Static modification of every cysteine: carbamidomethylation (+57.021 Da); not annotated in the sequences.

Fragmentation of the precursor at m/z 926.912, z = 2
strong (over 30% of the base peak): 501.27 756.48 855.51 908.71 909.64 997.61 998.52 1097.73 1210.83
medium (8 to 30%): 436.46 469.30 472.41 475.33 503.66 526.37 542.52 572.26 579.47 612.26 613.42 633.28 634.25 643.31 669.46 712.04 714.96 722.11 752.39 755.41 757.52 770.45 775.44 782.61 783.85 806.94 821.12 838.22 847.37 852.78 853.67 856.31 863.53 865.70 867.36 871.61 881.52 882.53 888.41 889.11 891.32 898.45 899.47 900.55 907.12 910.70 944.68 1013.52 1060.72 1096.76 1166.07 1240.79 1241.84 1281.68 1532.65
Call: unassigned
Observed mass: 1851.809 Da

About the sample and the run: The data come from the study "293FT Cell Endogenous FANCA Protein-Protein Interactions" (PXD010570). The sample is from Homo sapiens. The sample: strain: 293FT; material: cell lysate immunoprecipitate; extract: co-immunoprecipitation, in-gel tryptic digest. MS2 resolution: low (0.5 m/z tolerance).